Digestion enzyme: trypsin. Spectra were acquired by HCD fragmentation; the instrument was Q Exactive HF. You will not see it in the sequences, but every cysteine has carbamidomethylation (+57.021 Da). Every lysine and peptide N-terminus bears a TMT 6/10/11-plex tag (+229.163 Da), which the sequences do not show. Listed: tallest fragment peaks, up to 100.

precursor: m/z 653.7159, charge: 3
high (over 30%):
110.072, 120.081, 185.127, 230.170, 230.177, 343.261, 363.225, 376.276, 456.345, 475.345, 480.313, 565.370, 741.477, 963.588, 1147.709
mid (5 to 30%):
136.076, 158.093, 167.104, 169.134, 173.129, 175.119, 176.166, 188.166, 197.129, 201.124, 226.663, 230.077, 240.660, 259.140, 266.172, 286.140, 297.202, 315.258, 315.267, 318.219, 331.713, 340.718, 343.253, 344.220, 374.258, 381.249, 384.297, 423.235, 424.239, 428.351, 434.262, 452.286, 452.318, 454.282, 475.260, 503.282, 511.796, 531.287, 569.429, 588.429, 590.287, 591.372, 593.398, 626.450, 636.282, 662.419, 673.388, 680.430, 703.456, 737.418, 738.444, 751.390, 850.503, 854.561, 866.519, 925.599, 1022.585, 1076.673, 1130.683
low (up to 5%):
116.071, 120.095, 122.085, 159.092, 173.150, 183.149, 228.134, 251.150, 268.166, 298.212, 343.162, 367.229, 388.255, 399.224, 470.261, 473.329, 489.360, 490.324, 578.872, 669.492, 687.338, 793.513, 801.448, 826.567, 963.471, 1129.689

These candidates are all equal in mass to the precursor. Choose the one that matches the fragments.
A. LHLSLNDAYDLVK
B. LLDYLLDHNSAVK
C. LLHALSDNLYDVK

A
The b and y ion matches total 16 for A, 4 for B and 7 for C.

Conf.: 0.99
Ion assignments: cleaved tag (230.170) | y1 (376.276) | b2 (480.313) | imm H (110.072) | y2 (475.345) | b4^2+ (340.718) | imm Y (136.076) | b7^2+ (511.796) | b4-18^2+ (331.713) | y3 (588.429) | b3 (593.398) | y4 (703.456) | b1 (343.253) | b4 (680.430) | b4-18 (662.419) | b7-17^2+ (503.282) | a2 (452.318) | b3^2+ (297.202) | y5 (866.519) | b6^2+ (454.282) | a1 (315.258) | b2^2+ (240.660) | b7 (1022.585) | b5-18^2+ (388.255) | LND internal (343.162) | b5 (793.513)